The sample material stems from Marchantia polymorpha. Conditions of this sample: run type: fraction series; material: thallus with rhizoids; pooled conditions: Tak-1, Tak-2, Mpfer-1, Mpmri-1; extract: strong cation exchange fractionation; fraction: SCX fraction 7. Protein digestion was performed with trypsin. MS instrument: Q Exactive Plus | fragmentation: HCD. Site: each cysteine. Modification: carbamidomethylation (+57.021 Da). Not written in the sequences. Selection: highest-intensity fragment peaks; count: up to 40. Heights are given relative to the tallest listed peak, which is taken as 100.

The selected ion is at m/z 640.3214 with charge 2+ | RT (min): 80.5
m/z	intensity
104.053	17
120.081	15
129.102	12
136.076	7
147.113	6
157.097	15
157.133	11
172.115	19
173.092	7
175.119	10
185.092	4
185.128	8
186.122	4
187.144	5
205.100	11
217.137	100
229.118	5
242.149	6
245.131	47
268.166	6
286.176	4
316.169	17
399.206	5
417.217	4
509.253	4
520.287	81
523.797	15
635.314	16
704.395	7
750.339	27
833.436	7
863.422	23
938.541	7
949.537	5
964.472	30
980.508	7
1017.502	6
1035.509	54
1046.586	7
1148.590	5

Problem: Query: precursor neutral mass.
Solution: 1278.628 Da; that is (m/z − 1.00728) times 2.

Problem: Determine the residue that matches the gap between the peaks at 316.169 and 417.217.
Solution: The spacing of 101.048 matches threonine (T), whose residue mass is 101.048.

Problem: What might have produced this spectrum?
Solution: MLATLDDPFTR
Probability correct: 99%
Next best: none

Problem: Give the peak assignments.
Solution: 104.053: Imm-M; 120.081: Imm-F; 157.133: LA-CO internal; 173.092: AT internal; 175.119: y1; 185.128: LA internal; 217.137: a2; 229.118: LD internal; 245.131: b2; 268.166: LAT-H2O internal; 286.176: LAT internal; 316.169: b3; 399.206: b4-H2O; 417.217: b4; 509.253: y9-H2O++; 520.287: y4; 635.314: y5; 750.339: y6; 863.422: y7; 964.472: y8; 1017.502: y9-H2O; 1035.509: y9; 1148.590: y10